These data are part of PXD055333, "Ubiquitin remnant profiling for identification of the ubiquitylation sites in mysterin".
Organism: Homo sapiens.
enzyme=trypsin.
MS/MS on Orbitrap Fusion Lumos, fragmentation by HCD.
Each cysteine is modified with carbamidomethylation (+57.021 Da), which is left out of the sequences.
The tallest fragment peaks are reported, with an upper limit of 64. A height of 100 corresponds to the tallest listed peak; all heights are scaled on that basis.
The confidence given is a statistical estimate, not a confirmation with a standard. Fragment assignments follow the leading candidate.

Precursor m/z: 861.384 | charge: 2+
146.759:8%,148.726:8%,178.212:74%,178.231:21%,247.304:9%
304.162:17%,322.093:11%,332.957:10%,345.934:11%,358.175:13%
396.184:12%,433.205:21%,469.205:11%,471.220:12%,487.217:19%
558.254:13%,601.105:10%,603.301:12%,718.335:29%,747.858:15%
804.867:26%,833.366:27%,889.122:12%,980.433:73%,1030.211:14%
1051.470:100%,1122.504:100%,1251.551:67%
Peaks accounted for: 304.162 y2 +ER | 433.205 y3 +E | 718.335 y6 +DAV | 833.366 y7 +D | 980.433 y8 +F | 1051.470 y9 +A | 1122.504 y10 +A | 1251.551 y11 +E | 804.867 y13^2+ +DK[GG] | 471.220 b3 +[Acetyl]-ADK[GG] | 358.175 int. DK[GG] | 469.205 int. DK[GG]E-H2O | 487.217 int. DK[GG]E | 558.254 int. DK[GG]EA
Best candidate: [Acetyl]-ADK[GG]EAAFDDAVEER (confidence 99%)
Calculated monoisotopic mass: 1720.7540 Da
Intensity explained: 70%
Backbone bonds with an ion: 9 of 13
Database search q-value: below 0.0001
From protein: Histone-binding protein RBBP4 (RBBP4, Q09028)
Residues: 2-15
Neutral mass: 1720.753 Da